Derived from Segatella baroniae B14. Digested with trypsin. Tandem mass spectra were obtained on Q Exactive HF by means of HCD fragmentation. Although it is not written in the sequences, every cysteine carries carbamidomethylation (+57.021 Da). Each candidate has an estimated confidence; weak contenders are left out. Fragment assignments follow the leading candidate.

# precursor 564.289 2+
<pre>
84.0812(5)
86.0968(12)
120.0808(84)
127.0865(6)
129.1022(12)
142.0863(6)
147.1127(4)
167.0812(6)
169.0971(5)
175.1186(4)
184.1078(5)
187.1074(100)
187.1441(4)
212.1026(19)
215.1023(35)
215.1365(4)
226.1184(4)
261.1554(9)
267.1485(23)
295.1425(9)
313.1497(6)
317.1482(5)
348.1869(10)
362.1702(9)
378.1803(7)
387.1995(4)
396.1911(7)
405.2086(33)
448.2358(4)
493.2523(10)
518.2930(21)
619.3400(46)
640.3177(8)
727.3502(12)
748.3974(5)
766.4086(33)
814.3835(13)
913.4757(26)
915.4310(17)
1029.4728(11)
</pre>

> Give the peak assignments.
K-NH3 immonium 84.0812, L/I immonium 86.0968, F immonium 120.0808, y1-H2O 129.1022, y1 147.1127, a2 187.1074, internal TI-CO 187.1441, b2 215.1023, internal TI 215.1365, y2 261.1554, internal FF-CO 267.1485, internal FF 295.1425, y3 348.1869, b3 362.1702, internal FFT-H2O 378.1803, y4-H2O 387.1995, internal FFT 396.1911, y4 405.2086, y8-H2O²⁺ 448.2358, y5 518.2930, y6 619.3400, y7-H2O 748.3974, y7 766.4086, y8 913.4757

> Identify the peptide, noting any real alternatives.
1) DVFFTIGSNK (confidence 0.99)

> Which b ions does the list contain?
b2 and b3.